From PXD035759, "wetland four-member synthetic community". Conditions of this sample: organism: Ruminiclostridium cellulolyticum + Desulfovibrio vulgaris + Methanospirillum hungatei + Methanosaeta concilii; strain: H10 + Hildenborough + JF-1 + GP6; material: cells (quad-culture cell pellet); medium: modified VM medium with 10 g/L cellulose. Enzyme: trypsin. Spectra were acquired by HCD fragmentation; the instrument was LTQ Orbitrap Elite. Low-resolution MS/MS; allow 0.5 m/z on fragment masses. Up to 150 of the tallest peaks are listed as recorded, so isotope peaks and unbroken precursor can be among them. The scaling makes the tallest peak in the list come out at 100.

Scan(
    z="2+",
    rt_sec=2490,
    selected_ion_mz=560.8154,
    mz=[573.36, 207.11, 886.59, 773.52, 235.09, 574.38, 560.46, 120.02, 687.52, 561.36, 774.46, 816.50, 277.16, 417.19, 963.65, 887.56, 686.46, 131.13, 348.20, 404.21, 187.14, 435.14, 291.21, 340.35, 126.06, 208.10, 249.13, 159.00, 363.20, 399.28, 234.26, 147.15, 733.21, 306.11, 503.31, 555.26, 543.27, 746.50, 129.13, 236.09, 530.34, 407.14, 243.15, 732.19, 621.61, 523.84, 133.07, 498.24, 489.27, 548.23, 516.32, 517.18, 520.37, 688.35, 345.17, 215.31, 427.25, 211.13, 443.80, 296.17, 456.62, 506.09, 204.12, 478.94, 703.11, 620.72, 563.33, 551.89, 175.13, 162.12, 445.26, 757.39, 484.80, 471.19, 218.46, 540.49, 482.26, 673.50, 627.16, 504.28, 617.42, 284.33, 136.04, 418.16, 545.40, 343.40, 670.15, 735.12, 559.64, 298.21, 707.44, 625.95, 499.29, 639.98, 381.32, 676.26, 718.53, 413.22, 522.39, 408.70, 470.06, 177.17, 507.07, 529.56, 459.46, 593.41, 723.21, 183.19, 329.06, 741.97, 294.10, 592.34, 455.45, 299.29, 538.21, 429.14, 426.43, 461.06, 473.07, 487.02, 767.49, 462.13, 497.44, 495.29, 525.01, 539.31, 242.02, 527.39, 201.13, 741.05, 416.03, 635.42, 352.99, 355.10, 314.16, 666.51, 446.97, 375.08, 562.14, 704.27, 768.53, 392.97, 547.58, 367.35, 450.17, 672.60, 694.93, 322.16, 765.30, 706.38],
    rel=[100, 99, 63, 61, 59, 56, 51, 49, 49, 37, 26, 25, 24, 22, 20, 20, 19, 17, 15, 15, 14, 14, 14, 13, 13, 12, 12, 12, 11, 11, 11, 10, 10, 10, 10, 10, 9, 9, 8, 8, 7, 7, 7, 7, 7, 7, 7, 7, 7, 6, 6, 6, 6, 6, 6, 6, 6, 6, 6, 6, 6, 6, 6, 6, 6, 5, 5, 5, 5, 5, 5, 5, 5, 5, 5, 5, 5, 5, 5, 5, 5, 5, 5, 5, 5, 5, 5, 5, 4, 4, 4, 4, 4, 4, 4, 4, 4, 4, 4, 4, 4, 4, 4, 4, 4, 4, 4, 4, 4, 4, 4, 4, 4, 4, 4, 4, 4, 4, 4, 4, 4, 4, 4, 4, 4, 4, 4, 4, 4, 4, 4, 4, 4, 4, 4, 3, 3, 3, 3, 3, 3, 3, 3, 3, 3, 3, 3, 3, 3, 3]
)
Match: SFLSIPIESK
Chance of being right: 0.99
Other candidates: none in contention
Mods: none
Calculated monoisotopic mass: 1119.6176 Da
Error: -1.2 ppm
Taxon: Ruminiclostridium cellulolyticum
Observed mass: 1119.616 Da
Residues the ladder does not order: S1-F2, P6-I7
Peaks accounted for: imm F (120.02) | y1-H2O (129.13) | y1 (147.15) | a2 (207.11) | y2 (234.26) | b2 (235.09) | y3-H2O (345.17) | b3 (348.20) | y3 (363.20) | b4-H2O (417.19) | b4-H2O M+1 (418.16) | b5-H2O (530.34) | y5 (573.36) | y6 (686.46) | y7 (773.52) | y7 M+1 (774.46) | y8 (886.59) | b8 (887.56)